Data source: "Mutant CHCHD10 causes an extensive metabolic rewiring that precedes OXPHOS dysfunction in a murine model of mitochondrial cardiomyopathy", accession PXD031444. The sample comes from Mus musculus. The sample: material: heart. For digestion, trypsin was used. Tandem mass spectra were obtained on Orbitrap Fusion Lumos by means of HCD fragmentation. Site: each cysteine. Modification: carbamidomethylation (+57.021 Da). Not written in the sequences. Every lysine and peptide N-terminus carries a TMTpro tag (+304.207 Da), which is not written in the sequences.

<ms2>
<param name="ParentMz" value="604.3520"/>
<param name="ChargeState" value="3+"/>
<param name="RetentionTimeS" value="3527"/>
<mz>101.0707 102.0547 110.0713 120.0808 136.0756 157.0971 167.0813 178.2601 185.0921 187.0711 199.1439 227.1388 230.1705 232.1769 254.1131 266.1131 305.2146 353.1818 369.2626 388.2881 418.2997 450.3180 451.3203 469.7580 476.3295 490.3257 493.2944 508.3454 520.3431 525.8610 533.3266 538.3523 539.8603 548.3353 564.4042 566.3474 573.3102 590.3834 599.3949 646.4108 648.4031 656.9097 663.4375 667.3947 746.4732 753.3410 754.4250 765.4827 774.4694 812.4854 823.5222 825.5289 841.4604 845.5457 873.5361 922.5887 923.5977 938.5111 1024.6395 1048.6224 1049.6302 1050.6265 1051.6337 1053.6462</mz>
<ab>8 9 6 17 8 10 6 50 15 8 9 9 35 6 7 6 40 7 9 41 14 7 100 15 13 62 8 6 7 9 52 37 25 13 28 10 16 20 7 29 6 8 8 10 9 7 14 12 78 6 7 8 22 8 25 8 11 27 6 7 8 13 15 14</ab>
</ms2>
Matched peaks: 451.3203 [y1 +K], 538.3523 [y2 +S], 667.3947 [y3 +E], 754.4250 [y4 +S], 841.4604 [y5 +S], 938.5111 [y6 +P], 469.7580 [y6^2+], 418.2997 [b1 +I], 533.3266 [b2 +D], 646.4108 [b3 +L], 774.4694 [b4 +Q], 873.5361 [b5 +V], 520.3431 [y2-H2O], 746.4732 [a4], 845.5457 [a5], 101.0707 [Imm-Q], 102.0547 [Imm-E], 305.2146 [intact tag]
Matches:
1. IDLQVPSSESK, 99%
Modified residues: only the fixed ones | Elemental formula: C67[13C]14H137N15[15N]4O26 | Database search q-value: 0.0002 | Protein match: RNA polymerase-associated protein RTF1 homolog (Rtf1, A2AQ19) | Observed mass: 1810.034 Da | Order not shown by the fragments: none